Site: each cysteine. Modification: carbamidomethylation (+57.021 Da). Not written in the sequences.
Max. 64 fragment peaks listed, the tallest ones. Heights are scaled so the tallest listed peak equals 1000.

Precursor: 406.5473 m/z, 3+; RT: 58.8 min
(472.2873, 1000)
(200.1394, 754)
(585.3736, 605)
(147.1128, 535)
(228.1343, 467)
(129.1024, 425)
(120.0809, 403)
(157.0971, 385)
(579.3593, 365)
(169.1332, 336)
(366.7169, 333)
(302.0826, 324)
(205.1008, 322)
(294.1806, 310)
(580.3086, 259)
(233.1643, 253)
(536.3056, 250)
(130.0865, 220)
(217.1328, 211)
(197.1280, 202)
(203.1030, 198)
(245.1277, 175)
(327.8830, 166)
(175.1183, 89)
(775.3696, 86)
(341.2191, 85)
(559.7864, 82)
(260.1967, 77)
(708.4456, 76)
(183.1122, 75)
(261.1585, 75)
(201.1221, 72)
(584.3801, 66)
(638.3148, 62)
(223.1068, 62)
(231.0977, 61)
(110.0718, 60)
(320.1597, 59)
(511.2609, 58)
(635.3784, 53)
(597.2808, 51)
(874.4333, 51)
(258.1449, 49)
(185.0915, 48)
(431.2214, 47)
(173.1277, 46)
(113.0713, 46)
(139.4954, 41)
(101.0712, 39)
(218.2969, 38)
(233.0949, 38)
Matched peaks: [(147.1128, "y1 +K"), (638.3148, "y5"), (775.3696, "y6 +H"), (874.4333, "y7 +V"), (511.2609, "y8²⁺ +F"), (559.7864, "y9²⁺ +P"), (197.1280, "b2 +VP"), (129.1024, "y1-H2O"), (130.0865, "y1-NH3"), (258.1449, "y2-NH3"), (169.1332, "a2"), (101.0712, "imm. Q"), (110.0718, "imm. H"), (120.0809, "imm. F")]
Best candidate: VPFVHSFEQK (99%)
Modified residues: none
Molecular formula: C58H84N14O15
Calculated mass: 1216.6241 Da
Bond coverage: 6 of 9
Source protein: Transcriptional regulator (BSQ49_07385, A0A3Q8C9U1)
Residues: 259-268
Species: Liquorilactobacillus hordei
Observed mass: 1216.620 Da

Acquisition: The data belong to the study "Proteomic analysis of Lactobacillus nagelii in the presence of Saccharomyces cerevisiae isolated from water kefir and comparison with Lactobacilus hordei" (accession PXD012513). The protease here was trypsin. Fragment spectra were generated by HCD and measured on Q Exactive HF.